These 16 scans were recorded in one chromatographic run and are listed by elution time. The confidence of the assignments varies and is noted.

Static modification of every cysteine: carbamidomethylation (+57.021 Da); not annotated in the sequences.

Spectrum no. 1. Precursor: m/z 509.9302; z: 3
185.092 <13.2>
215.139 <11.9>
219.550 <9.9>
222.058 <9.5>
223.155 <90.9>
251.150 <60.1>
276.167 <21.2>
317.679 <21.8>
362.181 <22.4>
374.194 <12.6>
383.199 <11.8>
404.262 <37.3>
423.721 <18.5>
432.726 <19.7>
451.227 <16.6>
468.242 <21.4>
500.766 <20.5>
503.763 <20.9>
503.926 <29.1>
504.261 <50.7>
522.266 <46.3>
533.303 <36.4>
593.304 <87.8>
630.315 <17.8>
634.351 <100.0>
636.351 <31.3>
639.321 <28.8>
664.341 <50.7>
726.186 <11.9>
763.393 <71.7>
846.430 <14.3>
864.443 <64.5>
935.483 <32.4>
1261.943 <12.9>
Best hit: none found

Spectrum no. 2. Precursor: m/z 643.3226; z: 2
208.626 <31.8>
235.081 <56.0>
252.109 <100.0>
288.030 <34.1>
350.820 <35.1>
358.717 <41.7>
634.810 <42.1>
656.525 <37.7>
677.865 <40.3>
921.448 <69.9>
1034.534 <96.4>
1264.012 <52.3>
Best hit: NHLSQESELTK, 0.60
Identified fragments: b2-NH3 = 235.081, b2 = 252.109, precursor-NH3^2 = 634.810, y8 = 921.448, y9 = 1034.534

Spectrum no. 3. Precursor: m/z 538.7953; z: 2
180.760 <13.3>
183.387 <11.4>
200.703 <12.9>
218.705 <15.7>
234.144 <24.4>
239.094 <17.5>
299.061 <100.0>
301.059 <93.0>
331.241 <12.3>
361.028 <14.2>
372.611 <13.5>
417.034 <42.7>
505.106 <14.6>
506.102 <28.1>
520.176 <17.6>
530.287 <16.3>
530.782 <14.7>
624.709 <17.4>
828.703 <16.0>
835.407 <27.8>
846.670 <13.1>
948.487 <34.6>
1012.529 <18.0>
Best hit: KLEETLESK, 0.80
Identified fragments: y2 = 234.144, precursor-NH3^2 = 530.287, y7 = 835.407, y8 = 948.487

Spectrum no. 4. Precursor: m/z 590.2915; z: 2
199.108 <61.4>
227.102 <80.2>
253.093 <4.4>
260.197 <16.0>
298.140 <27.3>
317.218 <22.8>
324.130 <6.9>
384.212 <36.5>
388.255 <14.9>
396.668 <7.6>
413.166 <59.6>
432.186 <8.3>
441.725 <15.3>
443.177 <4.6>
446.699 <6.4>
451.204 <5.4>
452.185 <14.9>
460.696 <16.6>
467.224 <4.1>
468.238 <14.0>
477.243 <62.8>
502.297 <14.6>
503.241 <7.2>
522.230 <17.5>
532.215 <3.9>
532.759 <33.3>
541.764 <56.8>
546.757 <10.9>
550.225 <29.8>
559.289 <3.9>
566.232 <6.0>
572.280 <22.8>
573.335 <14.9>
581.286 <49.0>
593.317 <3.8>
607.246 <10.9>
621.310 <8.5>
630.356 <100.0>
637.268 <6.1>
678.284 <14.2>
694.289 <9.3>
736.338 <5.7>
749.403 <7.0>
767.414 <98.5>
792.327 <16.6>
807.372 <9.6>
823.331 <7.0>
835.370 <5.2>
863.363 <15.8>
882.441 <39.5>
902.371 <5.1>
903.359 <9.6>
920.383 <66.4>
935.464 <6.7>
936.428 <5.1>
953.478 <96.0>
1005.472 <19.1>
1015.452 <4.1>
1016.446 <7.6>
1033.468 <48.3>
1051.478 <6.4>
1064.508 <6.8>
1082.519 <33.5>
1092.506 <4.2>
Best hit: no peptide assigned

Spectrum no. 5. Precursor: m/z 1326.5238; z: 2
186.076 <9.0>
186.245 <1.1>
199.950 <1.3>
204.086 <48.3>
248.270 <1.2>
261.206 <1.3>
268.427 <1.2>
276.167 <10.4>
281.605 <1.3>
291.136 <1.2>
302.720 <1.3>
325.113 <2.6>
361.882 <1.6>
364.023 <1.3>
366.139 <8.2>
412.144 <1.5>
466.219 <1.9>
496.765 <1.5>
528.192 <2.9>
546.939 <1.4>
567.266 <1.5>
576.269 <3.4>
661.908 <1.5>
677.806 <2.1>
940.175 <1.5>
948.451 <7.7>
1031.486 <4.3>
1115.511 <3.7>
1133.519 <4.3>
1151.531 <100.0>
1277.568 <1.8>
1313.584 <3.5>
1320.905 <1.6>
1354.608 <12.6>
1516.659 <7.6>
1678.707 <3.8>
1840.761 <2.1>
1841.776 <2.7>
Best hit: no confident match

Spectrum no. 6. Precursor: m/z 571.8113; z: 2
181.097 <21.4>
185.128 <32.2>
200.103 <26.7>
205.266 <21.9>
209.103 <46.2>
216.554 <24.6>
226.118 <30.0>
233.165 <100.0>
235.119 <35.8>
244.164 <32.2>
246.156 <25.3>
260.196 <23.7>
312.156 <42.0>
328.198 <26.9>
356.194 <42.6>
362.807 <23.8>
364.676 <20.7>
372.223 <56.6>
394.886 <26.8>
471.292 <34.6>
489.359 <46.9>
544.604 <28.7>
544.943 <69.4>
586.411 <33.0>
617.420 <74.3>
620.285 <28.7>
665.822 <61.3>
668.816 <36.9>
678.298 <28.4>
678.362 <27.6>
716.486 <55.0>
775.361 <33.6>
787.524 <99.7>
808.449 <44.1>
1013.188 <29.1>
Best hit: unidentified

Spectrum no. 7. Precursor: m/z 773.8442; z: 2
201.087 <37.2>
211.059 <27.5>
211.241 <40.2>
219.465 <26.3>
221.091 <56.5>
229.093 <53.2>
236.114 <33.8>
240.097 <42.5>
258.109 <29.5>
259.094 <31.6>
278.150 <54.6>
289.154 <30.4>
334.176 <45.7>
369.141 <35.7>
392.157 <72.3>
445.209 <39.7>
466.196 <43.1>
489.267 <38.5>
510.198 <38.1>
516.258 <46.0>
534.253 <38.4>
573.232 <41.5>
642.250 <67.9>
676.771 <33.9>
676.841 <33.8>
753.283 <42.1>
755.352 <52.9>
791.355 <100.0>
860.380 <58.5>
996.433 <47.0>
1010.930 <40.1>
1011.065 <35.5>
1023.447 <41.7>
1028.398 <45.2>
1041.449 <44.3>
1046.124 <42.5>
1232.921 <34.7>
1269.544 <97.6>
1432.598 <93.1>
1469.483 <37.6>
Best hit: unidentified

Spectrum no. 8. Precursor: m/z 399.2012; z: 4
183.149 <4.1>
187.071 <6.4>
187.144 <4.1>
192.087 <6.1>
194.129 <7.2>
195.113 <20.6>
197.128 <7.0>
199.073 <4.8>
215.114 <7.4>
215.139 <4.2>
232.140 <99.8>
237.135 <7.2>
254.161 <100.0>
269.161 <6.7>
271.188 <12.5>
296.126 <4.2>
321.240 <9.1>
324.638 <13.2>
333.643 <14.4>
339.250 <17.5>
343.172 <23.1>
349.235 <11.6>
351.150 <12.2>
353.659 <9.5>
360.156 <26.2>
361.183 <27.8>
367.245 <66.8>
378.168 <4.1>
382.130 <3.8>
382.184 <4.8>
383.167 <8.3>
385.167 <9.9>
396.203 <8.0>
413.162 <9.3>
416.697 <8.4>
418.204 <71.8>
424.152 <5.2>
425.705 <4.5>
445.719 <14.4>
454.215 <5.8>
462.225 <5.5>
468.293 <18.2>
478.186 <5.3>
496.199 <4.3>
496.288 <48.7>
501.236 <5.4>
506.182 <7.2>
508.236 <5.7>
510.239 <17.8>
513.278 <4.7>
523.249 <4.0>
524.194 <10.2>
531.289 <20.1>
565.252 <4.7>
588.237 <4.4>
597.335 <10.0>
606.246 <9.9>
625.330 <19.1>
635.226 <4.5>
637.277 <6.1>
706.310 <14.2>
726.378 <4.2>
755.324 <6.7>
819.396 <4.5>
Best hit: not identified

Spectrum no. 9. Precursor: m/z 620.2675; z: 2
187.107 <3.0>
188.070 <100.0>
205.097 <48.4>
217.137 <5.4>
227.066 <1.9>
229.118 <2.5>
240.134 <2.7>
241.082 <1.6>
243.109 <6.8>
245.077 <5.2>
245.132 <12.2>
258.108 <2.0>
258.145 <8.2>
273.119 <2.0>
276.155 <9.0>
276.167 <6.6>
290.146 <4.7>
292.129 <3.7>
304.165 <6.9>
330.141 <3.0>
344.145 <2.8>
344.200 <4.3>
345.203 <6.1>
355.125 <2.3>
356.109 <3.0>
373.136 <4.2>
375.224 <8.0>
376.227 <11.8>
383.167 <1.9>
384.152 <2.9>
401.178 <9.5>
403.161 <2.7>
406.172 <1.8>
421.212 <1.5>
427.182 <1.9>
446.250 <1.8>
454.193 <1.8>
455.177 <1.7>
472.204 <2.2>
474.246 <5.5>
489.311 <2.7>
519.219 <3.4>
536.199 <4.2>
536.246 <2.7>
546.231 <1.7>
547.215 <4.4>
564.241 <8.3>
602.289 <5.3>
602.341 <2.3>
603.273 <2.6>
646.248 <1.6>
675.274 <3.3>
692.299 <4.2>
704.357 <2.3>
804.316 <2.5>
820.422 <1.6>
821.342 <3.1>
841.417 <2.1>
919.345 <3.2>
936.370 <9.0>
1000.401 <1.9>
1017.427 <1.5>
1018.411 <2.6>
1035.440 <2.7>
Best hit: ASNQYQEDVW, 0.98
PTMs: none
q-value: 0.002
Protein: NADPH--cytochrome P450 reductase (cprA, G0S5R5)
Residues the ladder does not order: A1-N3
Identified fragments: y1 = 205.097, b3 = 273.119, y2 = 304.165, internal SNQ = 330.141, internal EDV = 344.145, internal QED-H2O = 355.125, internal QED = 373.136, b4-H2O = 383.167, b4-NH3 = 384.152, b4 = 401.178, internal NQY = 406.172, internal QEDV = 472.204, internal YQED = 536.199, a5 = 536.246, b5-H2O = 546.231, b5-NH3 = 547.215, b5 = 564.241, b6-NH3 = 675.274, b6 = 692.299, b7-NH3 = 804.316, b7 = 821.342, b8-NH3 = 919.345, b8 = 936.370, b9-H2O = 1017.427, b9-NH3 = 1018.411, b9 = 1035.440

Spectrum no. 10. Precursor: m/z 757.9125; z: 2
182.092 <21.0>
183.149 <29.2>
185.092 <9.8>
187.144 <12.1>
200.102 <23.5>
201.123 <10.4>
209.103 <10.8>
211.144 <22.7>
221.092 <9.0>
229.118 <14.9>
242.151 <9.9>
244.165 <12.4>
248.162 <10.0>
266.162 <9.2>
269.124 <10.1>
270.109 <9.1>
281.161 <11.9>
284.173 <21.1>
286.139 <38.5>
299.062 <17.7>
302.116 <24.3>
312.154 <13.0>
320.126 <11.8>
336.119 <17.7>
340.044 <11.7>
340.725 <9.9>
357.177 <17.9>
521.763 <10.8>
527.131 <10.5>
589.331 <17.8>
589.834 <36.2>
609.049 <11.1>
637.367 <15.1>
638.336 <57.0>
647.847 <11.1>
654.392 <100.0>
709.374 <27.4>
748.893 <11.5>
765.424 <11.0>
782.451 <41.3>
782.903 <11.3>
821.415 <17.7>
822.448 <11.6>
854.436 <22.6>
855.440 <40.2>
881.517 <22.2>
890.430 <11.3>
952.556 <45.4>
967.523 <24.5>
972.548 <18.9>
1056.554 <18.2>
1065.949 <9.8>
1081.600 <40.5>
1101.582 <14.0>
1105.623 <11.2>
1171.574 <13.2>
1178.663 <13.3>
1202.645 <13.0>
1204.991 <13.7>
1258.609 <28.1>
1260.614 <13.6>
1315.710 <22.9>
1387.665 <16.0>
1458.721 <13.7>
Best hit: MSTLEAVQPPALTR selected as M+1, 0.90
PTMs: none
Residues the ladder does not order: M1-T3, P9-R14
Identified fragments: b3-H2O = 302.116, b3 = 320.126, y11-NH3^2 = 589.331, y11-NH3^2 M+1 = 589.834, y6-NH3 = 637.367, y6 = 654.392, precursor-NH3^2 = 748.893, y7-NH3 = 765.424, y7 = 782.451, y8 = 881.517, y9 = 952.556, y10 = 1081.600

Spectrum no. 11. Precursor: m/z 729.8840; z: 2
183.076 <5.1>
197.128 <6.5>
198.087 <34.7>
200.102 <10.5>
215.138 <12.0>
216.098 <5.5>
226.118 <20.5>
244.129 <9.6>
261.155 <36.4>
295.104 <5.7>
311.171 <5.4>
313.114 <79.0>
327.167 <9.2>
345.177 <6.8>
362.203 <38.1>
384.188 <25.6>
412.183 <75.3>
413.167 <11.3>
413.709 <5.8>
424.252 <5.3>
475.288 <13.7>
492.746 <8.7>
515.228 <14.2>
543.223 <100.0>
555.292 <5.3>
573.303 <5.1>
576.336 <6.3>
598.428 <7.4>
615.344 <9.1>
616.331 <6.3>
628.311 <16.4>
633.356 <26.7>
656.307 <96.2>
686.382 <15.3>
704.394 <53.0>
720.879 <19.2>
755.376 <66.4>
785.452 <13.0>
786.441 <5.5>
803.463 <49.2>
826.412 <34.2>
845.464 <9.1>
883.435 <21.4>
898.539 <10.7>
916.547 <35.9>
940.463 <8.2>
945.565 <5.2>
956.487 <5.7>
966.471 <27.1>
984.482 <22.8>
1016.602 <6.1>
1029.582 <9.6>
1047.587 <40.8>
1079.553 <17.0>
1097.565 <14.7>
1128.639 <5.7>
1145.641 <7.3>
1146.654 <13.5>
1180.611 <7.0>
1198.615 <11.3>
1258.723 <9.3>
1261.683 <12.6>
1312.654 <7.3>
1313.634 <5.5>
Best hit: unknown

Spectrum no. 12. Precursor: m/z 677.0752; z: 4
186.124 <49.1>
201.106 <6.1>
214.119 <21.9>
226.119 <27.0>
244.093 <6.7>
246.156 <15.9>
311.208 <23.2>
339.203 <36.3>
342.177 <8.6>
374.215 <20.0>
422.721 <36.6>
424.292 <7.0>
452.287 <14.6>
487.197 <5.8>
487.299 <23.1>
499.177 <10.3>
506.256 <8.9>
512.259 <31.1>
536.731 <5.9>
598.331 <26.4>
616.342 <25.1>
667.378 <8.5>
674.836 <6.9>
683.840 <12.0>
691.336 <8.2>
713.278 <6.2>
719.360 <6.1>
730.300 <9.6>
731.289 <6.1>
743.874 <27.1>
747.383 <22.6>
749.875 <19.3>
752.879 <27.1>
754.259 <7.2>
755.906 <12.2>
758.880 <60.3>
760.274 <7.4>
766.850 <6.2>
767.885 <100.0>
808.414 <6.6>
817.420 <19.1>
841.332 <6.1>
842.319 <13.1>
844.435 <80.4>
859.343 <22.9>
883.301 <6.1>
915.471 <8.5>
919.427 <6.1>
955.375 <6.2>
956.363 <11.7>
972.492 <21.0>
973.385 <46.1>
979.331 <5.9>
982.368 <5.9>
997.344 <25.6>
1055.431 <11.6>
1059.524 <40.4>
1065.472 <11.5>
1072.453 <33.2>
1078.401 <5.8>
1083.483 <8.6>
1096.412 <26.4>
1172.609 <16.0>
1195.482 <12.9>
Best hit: not identified

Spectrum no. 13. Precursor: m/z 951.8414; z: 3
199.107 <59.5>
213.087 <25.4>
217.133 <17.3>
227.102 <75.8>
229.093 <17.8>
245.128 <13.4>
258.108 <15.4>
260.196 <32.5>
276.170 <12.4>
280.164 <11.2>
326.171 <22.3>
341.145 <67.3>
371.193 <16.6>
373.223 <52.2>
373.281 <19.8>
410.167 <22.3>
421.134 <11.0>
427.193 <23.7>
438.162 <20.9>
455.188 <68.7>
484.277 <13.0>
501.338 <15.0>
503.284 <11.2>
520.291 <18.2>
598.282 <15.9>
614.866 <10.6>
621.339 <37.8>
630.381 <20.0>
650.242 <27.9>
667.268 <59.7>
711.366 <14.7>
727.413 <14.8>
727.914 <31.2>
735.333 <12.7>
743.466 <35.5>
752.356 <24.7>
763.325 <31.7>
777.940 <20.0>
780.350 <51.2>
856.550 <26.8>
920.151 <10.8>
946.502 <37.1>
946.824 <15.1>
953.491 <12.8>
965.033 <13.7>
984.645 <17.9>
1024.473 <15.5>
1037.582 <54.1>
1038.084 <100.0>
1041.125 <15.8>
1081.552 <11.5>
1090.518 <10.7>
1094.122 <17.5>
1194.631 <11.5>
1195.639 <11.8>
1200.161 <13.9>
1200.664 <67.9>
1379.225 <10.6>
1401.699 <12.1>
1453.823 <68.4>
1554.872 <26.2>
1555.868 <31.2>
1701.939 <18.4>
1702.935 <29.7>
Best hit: no peptide assigned

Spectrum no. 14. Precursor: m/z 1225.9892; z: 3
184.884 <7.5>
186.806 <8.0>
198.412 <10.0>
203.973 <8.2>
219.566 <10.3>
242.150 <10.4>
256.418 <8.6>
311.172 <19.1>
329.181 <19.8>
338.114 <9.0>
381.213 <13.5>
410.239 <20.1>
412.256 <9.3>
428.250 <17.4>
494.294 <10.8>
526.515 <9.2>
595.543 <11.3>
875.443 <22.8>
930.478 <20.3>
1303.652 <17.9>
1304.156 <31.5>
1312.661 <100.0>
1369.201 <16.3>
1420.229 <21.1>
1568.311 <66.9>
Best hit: IQSVLPTVTIPPTINTPEDVTTTIVDTSARPQDR, 0.60
Identified fragments: b2 = 242.150, b3-H2O = 311.172, b3 = 329.181, b4-H2O = 410.239, b4 = 428.250, y8 = 930.478, y24-H2O^2 = 1303.652, y24-NH3^2 = 1304.156, y24^2 = 1312.661, y25^2 = 1369.201, y29^2 = 1568.311

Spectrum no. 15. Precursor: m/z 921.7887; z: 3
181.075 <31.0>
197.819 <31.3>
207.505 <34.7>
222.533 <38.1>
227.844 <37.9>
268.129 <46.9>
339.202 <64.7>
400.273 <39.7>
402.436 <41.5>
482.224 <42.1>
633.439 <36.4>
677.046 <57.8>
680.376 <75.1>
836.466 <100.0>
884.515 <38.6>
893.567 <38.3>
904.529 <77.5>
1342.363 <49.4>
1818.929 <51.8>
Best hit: unassigned

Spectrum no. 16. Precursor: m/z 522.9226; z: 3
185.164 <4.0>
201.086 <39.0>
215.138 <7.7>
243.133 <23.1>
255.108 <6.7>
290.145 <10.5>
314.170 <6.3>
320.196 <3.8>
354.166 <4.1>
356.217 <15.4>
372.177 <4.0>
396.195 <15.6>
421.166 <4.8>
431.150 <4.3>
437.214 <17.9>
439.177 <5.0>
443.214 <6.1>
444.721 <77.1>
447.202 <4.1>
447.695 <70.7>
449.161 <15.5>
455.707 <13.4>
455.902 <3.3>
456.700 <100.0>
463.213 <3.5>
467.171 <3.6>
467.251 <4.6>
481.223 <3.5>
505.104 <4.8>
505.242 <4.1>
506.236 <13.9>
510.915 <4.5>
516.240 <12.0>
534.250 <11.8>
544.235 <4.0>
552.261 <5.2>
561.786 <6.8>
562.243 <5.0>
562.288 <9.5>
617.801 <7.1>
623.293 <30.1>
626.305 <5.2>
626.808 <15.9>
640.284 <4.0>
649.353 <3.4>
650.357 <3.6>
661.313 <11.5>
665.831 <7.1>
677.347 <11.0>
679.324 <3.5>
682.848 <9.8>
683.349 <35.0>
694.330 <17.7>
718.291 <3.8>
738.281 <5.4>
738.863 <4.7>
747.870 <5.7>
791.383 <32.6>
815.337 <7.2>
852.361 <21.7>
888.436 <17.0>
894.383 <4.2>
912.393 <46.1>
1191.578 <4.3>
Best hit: no reliable match

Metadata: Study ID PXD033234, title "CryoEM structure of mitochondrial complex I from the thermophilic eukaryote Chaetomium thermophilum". The sample material stems from Thermochaetoides thermophila. Purified complex I reduced with TCEP, alkylated with IAA, digested on S-Trap, C18 desalted; nanoLC on 50 cm C18 column, 45 min gradient, Orbitrap Fusion Lumos data-dependent HCD. Conditions of this sample: material: purified mitochondrial complex I. Protein cleavage by trypsin. Fragment spectra were generated by HCD and measured on Orbitrap Fusion Lumos.